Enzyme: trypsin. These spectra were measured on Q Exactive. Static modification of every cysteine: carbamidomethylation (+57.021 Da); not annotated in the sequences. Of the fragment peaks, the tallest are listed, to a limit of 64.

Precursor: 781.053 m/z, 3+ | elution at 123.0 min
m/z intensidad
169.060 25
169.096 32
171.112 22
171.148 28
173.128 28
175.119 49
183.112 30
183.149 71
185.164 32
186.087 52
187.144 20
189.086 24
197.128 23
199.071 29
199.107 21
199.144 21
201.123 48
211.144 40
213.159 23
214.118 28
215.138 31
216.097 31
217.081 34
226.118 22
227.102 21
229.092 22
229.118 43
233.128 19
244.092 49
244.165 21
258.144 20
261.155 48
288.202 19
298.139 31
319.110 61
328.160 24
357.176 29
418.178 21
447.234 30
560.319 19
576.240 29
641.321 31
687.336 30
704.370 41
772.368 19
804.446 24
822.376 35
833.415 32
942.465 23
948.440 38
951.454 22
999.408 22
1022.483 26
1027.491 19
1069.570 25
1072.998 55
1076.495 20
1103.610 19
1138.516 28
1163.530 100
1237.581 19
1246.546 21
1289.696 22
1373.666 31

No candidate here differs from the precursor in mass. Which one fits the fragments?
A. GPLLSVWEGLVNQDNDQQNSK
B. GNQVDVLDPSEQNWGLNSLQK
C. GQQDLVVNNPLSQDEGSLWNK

C fits best.

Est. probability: 0.99
Annotated peaks: 169.060: b2-NH3; 186.087: b2; 258.144: int. GSL; 261.155: y2; 328.160: int. VNN; 357.176: int. QDL; 447.234: y3; 560.319: y4; 641.321: b6; 687.336: y12(2+); 704.370: y6; 833.415: y7; 948.440: y8; 951.454: b9-NH3; 1076.495: y9; 1163.530: y10; 1373.666: y12